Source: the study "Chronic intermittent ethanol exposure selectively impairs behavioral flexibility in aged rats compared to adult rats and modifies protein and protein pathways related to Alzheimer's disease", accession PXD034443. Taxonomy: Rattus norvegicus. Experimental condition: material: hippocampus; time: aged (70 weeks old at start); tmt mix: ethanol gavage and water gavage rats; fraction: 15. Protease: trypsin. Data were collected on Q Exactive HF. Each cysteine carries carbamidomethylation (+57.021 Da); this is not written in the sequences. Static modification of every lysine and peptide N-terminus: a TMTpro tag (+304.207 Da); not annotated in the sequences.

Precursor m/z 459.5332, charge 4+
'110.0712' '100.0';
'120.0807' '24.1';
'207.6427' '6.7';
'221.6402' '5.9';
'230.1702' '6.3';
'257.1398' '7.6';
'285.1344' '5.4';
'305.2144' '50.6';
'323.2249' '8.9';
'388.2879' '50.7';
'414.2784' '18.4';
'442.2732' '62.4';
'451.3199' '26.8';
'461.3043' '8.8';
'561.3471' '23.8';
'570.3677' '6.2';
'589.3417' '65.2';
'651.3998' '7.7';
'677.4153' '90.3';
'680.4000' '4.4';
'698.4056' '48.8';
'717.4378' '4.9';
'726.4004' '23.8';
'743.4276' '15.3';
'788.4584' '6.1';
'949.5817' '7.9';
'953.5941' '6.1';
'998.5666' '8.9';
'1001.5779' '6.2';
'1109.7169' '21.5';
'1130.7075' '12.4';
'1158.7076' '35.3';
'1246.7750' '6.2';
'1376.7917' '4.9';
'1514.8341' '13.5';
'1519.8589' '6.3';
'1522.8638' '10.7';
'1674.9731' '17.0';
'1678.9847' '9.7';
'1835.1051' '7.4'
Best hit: HFHKPEK (confidence 99%)
Modified residues: only the fixed ones
Calculated mass: 1834.1035 Da
Precursor mass error: +0.1 ppm
Share of listed intensity explained: 76%
Stretches of unproven order: P5-E6
Peaks accounted for:
'110.0712' '100.0' immonium H;
'120.0807' '24.1' immonium F;
'207.6427' '6.7' n/a;
'221.6402' '5.9' b(1)^2+;
'230.1702' '6.3' n/a;
'257.1398' '7.6' int FH-28;
'285.1344' '5.4' int FH;
'305.2144' '50.6' cleaved tag;
'323.2249' '8.9' n/a;
'388.2879' '50.7' n/a;
'414.2784' '18.4' a(1);
'442.2732' '62.4' b(1);
'451.3199' '26.8' y(1);
'461.3043' '8.8' n/a;
'561.3471' '23.8' a(2);
'570.3677' '6.2' int HK;
'589.3417' '65.2' b(2);
'651.3998' '7.7' n/a;
'677.4153' '90.3' y(3);
'680.4000' '4.4' n/a;
'698.4056' '48.8' a(3);
'717.4378' '4.9' int FHK;
'726.4004' '23.8' b(3);
'743.4276' '15.3' n/a;
'788.4584' '6.1' n/a;
'949.5817' '7.9' n/a;
'953.5941' '6.1' n/a;
'998.5666' '8.9' n/a;
'1001.5779' '6.2' n/a;
'1109.7169' '21.5' y(4);
'1130.7075' '12.4' a(4);
'1158.7076' '35.3' b(4);
'1246.7750' '6.2' y(5);
'1376.7917' '4.9' n/a;
'1514.8341' '13.5' n/a;
'1519.8589' '6.3' n/a;
'1522.8638' '10.7' n/a;
'1674.9731' '17.0' n/a;
'1678.9847' '9.7' n/a;
'1835.1051' '7.4' p